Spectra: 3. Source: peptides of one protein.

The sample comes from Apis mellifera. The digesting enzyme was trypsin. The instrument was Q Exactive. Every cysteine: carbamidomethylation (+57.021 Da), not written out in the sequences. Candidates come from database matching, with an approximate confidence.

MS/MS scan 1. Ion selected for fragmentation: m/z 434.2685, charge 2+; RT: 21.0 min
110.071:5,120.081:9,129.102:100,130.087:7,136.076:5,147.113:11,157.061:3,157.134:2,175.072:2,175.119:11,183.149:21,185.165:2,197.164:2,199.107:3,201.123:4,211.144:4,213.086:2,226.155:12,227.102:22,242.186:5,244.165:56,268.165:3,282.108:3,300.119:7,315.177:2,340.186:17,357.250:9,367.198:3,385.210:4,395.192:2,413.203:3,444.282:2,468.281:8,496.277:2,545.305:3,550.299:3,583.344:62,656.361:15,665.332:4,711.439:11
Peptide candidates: {"[Carbamyl]-IKPEIPK": 0.90}
Annotation:
m/z 129.102: a1
m/z 130.087: y1-NH3
m/z 147.113: y1
m/z 183.149: internal IP-CO
m/z 199.107: internal PE-CO
m/z 211.144: internal IP
m/z 226.155: y2-H2O
m/z 227.102: internal PE
m/z 244.165: y2
m/z 268.165: b2-NH3
m/z 340.186: internal PEI
m/z 357.250: y3
m/z 468.281: y4-H2O
m/z 583.344: y5
m/z 711.439: y6

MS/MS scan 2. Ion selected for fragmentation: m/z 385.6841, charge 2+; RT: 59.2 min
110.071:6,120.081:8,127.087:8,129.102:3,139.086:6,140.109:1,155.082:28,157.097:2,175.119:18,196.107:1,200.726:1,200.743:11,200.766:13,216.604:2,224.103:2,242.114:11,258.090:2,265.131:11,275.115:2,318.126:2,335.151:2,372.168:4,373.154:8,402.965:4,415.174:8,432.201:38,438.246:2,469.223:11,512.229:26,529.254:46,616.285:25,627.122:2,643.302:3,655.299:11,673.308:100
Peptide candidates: {"PGSPPCR": 0.99}
Annotation:
m/z 127.087: a2
m/z 155.082: b2
m/z 175.119: y1
m/z 224.103: b3-H2O
m/z 242.114: b3
m/z 258.090: internal PC
m/z 265.131: y4^2
m/z 318.126: y2-NH3
m/z 335.151: y2
m/z 415.174: y3-NH3
m/z 432.201: y3
m/z 512.229: y4-NH3
m/z 529.254: y4
m/z 616.285: y5
m/z 655.299: y6-H2O
m/z 673.308: y6

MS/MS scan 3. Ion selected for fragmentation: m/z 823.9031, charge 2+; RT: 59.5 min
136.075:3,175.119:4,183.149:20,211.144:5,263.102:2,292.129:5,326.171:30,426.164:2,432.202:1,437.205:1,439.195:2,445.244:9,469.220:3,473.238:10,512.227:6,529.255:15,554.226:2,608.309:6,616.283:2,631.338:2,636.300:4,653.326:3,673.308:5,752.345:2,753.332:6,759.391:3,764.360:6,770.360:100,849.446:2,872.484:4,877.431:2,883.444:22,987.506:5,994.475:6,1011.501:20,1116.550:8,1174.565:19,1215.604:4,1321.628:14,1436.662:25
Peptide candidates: {"PIDFYQLPGSPPCR": 0.99}
Annotation:
m/z 136.075: immonium Y
m/z 175.119: y1
m/z 183.149: a2
m/z 211.144: b2
m/z 263.102: internal DF
m/z 292.129: internal YQ
m/z 326.171: b3
m/z 426.164: internal DFY
m/z 432.202: y3
m/z 439.195: internal FYQ
m/z 445.244: a4
m/z 473.238: b4
m/z 512.227: y4-NH3
m/z 529.255: y4
m/z 554.226: internal DFYQ
m/z 608.309: a5
m/z 616.283: y5
m/z 636.300: b5
m/z 673.308: y6
m/z 752.345: y7-H2O
m/z 753.332: y7-NH3
m/z 764.360: b6
m/z 770.360: y7
m/z 883.444: y8
m/z 994.475: y9-NH3
m/z 1011.501: y9
m/z 1174.565: y10
m/z 1215.604: b11
m/z 1321.628: y11
m/z 1436.662: y12

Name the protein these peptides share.
Glutathione S-transferase D1 isoform X1 (409490, A0A7M7GUY7).

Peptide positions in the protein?
PIDFYQLPGSPPCR (25-38), PGSPPCR (32-38), IKPEIPK (211-217).

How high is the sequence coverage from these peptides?
Coverage by residue: 21 of 240 (9%).